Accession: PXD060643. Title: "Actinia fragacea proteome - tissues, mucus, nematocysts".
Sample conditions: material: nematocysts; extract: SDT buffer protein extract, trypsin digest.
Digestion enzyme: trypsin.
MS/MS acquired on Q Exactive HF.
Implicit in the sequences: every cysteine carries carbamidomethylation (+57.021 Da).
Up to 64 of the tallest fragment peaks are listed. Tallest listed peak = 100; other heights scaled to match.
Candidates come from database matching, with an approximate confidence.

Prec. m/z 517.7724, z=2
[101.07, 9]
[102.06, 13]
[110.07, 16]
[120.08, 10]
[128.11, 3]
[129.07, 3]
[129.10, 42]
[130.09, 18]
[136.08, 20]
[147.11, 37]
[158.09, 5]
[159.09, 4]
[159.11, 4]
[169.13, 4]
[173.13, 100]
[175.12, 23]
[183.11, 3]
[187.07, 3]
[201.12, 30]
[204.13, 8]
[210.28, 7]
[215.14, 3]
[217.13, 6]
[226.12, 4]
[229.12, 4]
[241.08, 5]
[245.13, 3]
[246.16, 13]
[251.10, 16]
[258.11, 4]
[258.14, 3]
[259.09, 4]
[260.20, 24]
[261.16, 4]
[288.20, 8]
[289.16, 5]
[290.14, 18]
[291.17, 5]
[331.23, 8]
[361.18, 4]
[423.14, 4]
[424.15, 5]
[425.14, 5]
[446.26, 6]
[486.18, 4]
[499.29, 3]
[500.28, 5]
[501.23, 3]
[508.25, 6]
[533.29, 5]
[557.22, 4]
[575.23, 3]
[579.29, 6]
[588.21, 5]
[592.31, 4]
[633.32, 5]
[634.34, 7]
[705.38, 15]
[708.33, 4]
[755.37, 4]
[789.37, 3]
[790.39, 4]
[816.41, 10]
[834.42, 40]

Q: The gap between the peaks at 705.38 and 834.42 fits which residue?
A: Spacing 129.04 -> glutamate (E), residue mass 129.04.

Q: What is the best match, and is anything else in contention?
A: TVEATSDALK
Confidence in the match: 99%

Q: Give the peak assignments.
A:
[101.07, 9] [unassigned]
[102.06, 13] [Imm-E]
[110.07, 16] [unassigned]
[120.08, 10] [unassigned]
[128.11, 3] [unassigned]
[129.07, 3] [unassigned]
[129.10, 42] [y1-H2O]
[130.09, 18] [y1-NH3]
[136.08, 20] [unassigned]
[147.11, 37] [y1]
[158.09, 5] [unassigned]
[159.09, 4] [unassigned]
[159.11, 4] [unassigned]
[169.13, 4] [unassigned]
[173.13, 100] [a2]
[175.12, 23] [unassigned]
[183.11, 3] [b2-H2O]
[187.07, 3] [int DA]
[201.12, 30] [b2]
[204.13, 8] [unassigned]
[210.28, 7] [unassigned]
[215.14, 3] [unassigned]
[217.13, 6] [unassigned]
[226.12, 4] [unassigned]
[229.12, 4] [int VE]
[241.08, 5] [unassigned]
[245.13, 3] [unassigned]
[246.16, 13] [unassigned]
[251.10, 16] [unassigned]
[258.11, 4] [unassigned]
[258.14, 3] [y5-H2O^2]
[259.09, 4] [unassigned]
[260.20, 24] [y2]
[261.16, 4] [unassigned]
[288.20, 8] [unassigned]
[289.16, 5] [unassigned]
[290.14, 18] [unassigned]
[291.17, 5] [unassigned]
[331.23, 8] [y3]
[361.18, 4] [unassigned]
[423.14, 4] [unassigned]
[424.15, 5] [unassigned]
[425.14, 5] [unassigned]
[446.26, 6] [y4]
[486.18, 4] [unassigned]
[499.29, 3] [unassigned]
[500.28, 5] [unassigned]
[501.23, 3] [unassigned]
[508.25, 6] [unassigned]
[533.29, 5] [y5]
[557.22, 4] [unassigned]
[575.23, 3] [unassigned]
[579.29, 6] [unassigned]
[588.21, 5] [unassigned]
[592.31, 4] [unassigned]
[633.32, 5] [unassigned]
[634.34, 7] [y6]
[705.38, 15] [y7]
[708.33, 4] [unassigned]
[755.37, 4] [unassigned]
[789.37, 3] [unassigned]
[790.39, 4] [unassigned]
[816.41, 10] [y8-H2O]
[834.42, 40] [y8]

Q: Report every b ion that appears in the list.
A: b2.

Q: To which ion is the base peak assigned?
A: m/z 173.13 is labelled a2, which refers to the first 2 residues (TV), charge 1+, minus CO.